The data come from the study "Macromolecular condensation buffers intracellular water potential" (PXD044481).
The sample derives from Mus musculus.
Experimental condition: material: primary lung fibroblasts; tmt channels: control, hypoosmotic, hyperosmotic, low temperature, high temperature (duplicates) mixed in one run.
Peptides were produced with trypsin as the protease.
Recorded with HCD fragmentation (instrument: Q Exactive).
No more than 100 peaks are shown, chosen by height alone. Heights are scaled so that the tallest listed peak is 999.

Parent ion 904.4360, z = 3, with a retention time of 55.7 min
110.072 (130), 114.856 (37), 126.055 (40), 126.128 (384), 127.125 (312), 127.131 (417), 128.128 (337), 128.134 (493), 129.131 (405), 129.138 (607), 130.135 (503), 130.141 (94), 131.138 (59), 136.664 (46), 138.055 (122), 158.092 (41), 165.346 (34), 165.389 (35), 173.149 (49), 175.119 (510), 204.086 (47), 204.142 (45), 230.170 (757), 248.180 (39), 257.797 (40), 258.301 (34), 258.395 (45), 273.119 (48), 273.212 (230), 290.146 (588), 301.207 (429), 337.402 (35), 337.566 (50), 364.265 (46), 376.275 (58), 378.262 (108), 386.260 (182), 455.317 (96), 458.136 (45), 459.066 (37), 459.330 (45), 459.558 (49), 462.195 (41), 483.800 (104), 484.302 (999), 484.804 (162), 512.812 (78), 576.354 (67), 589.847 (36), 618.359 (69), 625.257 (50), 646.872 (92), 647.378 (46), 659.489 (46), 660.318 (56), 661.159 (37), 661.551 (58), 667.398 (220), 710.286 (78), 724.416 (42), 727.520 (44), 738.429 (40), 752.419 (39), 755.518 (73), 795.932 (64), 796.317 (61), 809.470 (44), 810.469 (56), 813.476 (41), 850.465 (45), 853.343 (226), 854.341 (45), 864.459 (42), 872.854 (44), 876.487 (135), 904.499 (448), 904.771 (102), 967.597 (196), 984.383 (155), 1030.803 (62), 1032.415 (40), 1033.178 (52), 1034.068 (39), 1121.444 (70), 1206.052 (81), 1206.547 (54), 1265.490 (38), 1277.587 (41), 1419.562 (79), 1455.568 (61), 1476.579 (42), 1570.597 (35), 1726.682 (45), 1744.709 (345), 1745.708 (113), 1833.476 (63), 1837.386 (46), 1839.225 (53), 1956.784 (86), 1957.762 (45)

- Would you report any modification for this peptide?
  Yes, it is modified: a TMT 6/10/11-plex tag on the N-terminus and a TMT 6/10/11-plex tag on K3.

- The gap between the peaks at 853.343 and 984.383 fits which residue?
  Between the peaks lies a gap of 131.040, matching methionine (M), for which the residue mass is 131.040.

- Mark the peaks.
  m/z 110.072: immonium H
m/z 126.128: reporter ion
m/z 127.125: reporter ion
m/z 127.131: reporter ion
m/z 128.128: reporter ion
m/z 128.134: reporter ion
m/z 129.131: reporter ion
m/z 129.138: reporter ion
m/z 130.135: reporter ion
m/z 130.141: reporter ion
m/z 131.138: reporter ion
m/z 158.092: y1-17
m/z 175.119: y1
m/z 230.170: tag ion
m/z 273.119: y2-17
m/z 273.212: a1
m/z 290.146: y2
m/z 301.207: b1
m/z 378.262: b3(2+)
m/z 455.317: internal PK[TMT6plex]
m/z 462.195: y4
m/z 484.302: b5(2+)
m/z 484.804: b5(2+) isotope
m/z 512.812: b6(2+)
m/z 589.847: b8(2+)
m/z 618.359: b9(2+)
m/z 625.257: y5
m/z 646.872: b10(2+)
m/z 647.378: b10(2+) isotope
m/z 667.398: internal PK[TMT6plex]PD
m/z 710.286: y14(2+)
m/z 724.416: internal PK[TMT6plex]PDG
m/z 727.520: a3
m/z 752.419: b13(2+)
m/z 755.518: b3
m/z 795.932: b14(2+)
m/z 796.317: y7
m/z 853.343: y8
m/z 854.341: y8 isotope
m/z 864.459: b15(2+)
m/z 872.854: y19(2+)
m/z 967.597: b5
m/z 984.383: y9
m/z 1121.444: y10
m/z 1206.052: y23(2+)
m/z 1206.547: y23(2+) isotope
m/z 1265.490: y12
m/z 1419.562: y14
m/z 1476.579: y15
m/z 1726.682: y19-18
m/z 1744.709: y19
m/z 1745.708: y19 isotope
m/z 1956.784: y21

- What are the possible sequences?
  [TMT6plex]-APK[TMT6plex]PDGPGGGPGGSHMGGNYGDDR
Posterior probability: 0.99

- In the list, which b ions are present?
  b1, b3, b5, b6, b8, b9, b10, b13, b14 and b15.